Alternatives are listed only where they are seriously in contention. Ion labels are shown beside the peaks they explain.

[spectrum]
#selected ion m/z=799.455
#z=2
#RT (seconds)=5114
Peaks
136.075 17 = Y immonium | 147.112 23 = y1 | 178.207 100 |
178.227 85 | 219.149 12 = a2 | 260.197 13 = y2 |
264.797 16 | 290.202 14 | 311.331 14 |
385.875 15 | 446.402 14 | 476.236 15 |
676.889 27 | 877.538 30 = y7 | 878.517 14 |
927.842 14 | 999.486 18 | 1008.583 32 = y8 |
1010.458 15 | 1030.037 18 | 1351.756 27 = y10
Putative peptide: FVTK(+114.04)MYDLLLLK
Match probability: 90%
Other contenders: none
Modified residues: a diglycine remnant of ubiquitin on K4
Molecular formula: C76H124N16O19S
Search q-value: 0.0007
Protein's organism: Homo sapiens
Neutral mass: 1596.895 Da

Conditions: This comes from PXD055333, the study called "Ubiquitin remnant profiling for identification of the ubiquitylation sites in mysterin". The biological source of the sample is Homo sapiens. Conditions of this sample: strain: HEK293T; material: cells; genotype: mysterin RING finger and RZ finger mutant (H4014N/H4509A) overexpression; extract: K-ε-GG ubiquitin remnant peptide enrichment. Proteolysis: trypsin. Which instrument and fragmentation? Orbitrap Fusion Lumos and HCD.